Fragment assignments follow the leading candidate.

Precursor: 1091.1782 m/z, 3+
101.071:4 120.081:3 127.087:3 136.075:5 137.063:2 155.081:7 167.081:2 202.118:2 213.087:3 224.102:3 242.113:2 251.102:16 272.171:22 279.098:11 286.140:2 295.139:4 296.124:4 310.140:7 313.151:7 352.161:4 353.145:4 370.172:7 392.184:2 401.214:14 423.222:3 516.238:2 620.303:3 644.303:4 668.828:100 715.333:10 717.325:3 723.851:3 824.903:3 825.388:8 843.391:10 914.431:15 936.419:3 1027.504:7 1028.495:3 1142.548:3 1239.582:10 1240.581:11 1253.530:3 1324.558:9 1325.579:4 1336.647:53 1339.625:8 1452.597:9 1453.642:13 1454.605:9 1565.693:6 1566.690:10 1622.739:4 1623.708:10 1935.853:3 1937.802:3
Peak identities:
- imm(Q), 101.071
- imm(F), 120.081
- internal GP-CO, 127.087
- imm(Y), 136.075
- internal GP, 155.081
- internal PD, 213.087
- internal GPS-H2O, 224.102
- internal GPS, 242.113
- a2, 251.102
- y2, 272.171
- b2, 279.098
- internal LGD, 286.140
- internal PSQ-H2O, 295.139
- internal PPD, 310.140
- internal PSQ, 313.151
- internal GPSQ, 370.172
- b3, 392.184
- y3, 401.214
- internal PPDL, 423.222
- y4, 516.238
- y11^2, 620.303
- y5, 644.303
- y12^2, 668.828
- y6, 715.333
- y13-H2O^2, 723.851
- y15^2, 824.903
- y7-H2O, 825.388
- y7, 843.391
- y8, 914.431
- y9, 1027.504
- y10, 1142.548
- y11, 1239.582
- y11 iso1, 1240.581
- b10, 1253.530
- y12, 1336.647
- b12, 1453.642
- b13, 1566.690
- b14, 1623.708
- b17, 1935.853
Putative IDs: {"DYLGDFIEHYAQ[+0.9840]LGPSQPPDLAQAQDEPR": 0.75, "none of these": 0.25}
Measured neutral mass: 3270.513 Da

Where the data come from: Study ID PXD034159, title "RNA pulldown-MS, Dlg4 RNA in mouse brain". The sample was prepared from Mus musculus. Conditions of this sample: material: brain lysate; extract: RNA pulldown eluate (biotin elution). Proteolysis was carried out with trypsin. Acquisition instrument: Q Exactive HF.